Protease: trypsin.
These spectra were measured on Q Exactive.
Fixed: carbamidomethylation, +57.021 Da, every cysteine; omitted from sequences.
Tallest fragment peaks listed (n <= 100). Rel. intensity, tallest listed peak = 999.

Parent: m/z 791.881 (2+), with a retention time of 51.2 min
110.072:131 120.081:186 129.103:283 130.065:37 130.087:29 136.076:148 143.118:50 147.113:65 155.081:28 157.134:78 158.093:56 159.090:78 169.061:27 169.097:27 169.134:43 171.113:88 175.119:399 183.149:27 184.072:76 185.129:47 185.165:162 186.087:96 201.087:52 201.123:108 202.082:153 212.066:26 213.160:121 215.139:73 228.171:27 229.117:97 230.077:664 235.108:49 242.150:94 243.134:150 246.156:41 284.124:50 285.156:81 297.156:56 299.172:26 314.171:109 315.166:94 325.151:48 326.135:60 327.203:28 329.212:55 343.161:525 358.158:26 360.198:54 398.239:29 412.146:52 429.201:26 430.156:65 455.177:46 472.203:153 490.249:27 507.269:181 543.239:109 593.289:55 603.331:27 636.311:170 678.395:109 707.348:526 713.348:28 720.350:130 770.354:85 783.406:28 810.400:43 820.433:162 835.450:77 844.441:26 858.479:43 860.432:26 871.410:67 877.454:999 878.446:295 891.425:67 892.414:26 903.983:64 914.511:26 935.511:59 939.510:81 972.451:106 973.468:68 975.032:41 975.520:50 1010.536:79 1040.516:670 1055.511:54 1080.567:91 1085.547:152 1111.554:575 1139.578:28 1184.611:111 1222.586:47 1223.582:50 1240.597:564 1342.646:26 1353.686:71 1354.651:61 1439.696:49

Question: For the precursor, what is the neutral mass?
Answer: 1581.747 Da = 2 × (m/z − 1.00728).

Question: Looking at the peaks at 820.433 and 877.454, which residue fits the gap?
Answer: Peak-to-peak difference 57.021; matches glycine (G), residue mass 57.021.

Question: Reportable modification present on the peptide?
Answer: None.

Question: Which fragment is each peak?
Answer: 175.12 [y1] | 246.16 [y2] | 360.20 [y3] | 507.27 [y4] | 636.31 [y5] | 707.35 [y6] | 820.43 [y7] | 877.45 [y8] | 1040.52 [y9] | 1111.55 [y10] | 1240.60 [y11] | 1353.69 [y12] | 230.08 [b2] | 343.16 [b3] | 472.20 [b4] | 543.24 [b5] | 158.09 [y1-NH3] | 860.43 [y8-NH3] | 1222.59 [y11-H2O] | 212.07 [b2-H2O] | 325.15 [b3-H2O] | 326.14 [b3-NH3] | 455.18 [b4-NH3] | 202.08 [a2] | 315.17 [a3] | 143.12 [int(GI-CO)] | 171.11 [int(GI)] | 186.09 [int(NA)] | 201.09 [int(EA)] | 201.12 [int(DI-CO)] | 215.14 [int(IE-CO)] | 229.12 [int(DI)] | 235.11 [int(AY)] | 243.13 [int(IE)] | 314.17 [int(IEA)] | 358.16 [int(DIE)] | 429.20 [int(DIEA)] | 120.08 [imm F] | 136.08 [imm Y] | 1223.58 [y11-H2O M+1]

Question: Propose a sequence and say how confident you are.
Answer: NDIEAYGIAEFNAR (high)
Looks chimeric with: AIGGVVLTTGGYGFNR, 2+, precursor 791.43. Ions: 185.13 [b2] | 242.15 [b3] | 299.17 [b4] | 398.24 [b5] | 770.35 [y7] | 871.41 [y8] | 972.45 [y9] | 1184.61 [y11]